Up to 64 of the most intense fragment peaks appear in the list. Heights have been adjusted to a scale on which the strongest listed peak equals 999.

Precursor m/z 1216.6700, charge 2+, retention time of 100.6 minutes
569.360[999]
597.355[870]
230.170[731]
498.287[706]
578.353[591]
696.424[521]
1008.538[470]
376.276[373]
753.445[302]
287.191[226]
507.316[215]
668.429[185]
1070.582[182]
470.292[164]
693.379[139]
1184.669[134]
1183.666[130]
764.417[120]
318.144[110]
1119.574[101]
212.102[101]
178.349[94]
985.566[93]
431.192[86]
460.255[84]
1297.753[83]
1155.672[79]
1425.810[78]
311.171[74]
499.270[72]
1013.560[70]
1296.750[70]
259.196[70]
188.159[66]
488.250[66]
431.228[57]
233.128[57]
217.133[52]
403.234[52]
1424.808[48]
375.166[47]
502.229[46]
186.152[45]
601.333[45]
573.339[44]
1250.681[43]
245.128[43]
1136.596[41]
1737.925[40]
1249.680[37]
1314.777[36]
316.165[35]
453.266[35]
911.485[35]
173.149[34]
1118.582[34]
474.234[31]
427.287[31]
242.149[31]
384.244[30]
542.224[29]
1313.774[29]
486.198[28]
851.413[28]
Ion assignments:
| m/z | ion |
|---|---|
| 376.276 | y(1) |
| 507.316 | y(2) |
| 578.353 | y(3) |
| 693.379 | y(4) |
| 764.417 | y(5) |
| 911.485 | y(6) |
| 1008.538 | y(7) |
| 1136.596 | y(8) |
| 1249.680 | y(9) |
| 287.191 | b(1) |
| 384.244 | b(2) |
| 498.287 | b(3) |
| 597.355 | b(4) |
| 696.424 | b(5) |
| 753.445 | b(6) |
| 1013.560 | b(8) |
| 1070.582 | b(9) |
| 1183.666 | b(10) |
| 1296.750 | b(11) |
| 1424.808 | b(12) |
| 1118.582 | y(8)-H2O |
| 1119.574 | y(8)-NH3 |
| 259.196 | a(1) |
| 470.292 | a(3) |
| 569.360 | a(4) |
| 668.429 | a(5) |
| 985.566 | a(8) |
| 1155.672 | a(10) |
| 212.102 | internal PN |
| 217.133 | internal PF-CO |
| 242.149 | internal LQ |
| 245.128 | internal PF |
| 311.171 | internal PNV |
| 316.165 | internal PFA |
| 318.144 | internal GPY |
| 375.166 | internal GPYG |
| 431.192 | internal PFAD |
| 431.228 | internal PYGL |
| 502.229 | internal PFADA |
| 230.170 | intact tag |
| 1184.669 | b(10) iso1 |
| 1250.681 | y(9) iso1 |
| 1297.753 | b(11) iso1 |
| 1425.810 | b(12) iso1 |
Assignment: [TMT6plex]-GPNVVGPYGLLQPFADAMK[TMT6plex]
Confidence: 50%
Alternatives: [TMT6plex]-GPNVVGPYGILQPFADAMK[TMT6plex] [50%]

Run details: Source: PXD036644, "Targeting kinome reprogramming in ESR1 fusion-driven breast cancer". Species in the dataset: Homo sapiens and Mus musculus. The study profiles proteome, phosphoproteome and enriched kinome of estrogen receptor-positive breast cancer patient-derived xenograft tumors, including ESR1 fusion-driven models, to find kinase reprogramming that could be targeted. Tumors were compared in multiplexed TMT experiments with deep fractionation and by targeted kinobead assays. The sample: material: patient-derived xenograft tumor; clinical group: ER-positive breast cancer; fraction: 05. Digest: trypsin. The instrument was LTQ Orbitrap, and the fragmentation method was HCD.